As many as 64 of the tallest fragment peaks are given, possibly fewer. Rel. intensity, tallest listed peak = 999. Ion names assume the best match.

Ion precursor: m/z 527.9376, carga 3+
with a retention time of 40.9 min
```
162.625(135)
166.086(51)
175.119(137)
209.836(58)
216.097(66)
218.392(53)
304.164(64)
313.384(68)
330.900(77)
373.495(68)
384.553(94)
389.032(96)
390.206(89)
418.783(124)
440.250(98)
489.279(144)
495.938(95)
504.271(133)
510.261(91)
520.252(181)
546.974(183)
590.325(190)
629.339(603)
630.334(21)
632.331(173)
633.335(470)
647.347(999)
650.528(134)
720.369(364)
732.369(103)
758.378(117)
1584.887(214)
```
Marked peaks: y1 175.119 | internal SQ 216.097 | y4 489.279 | b4 520.252 | y5 590.325 | y6-H2O 629.339 | b5 633.335 | y6 647.347 | b6 720.369 | y7-NH3 758.378
Sequence: DRFTISSQGTSNIR (confidence 99%)
Modifications: none | Chemical formula: C65H108N22O24 | Precursor mass error: +0.2 ppm | Matched intensity: 60% | Backbone bonds with an ion: 7 of 13 | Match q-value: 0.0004 | Source protein: Neural cell adhesion molecule 2 (LOC113066415, A0A6P6MC64) | Residues: 480-493 | Order not shown by the fragments: D1-T4, S7-Q8, S11-I13

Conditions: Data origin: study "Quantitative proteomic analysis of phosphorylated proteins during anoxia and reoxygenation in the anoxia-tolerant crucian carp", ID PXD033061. Material from Carassius carassius was analysed. The sample: material: brain; extract: phosphopeptides (TiO2 enrichment). Proteolysis: trypsin. The peptides were measured on Q Exactive.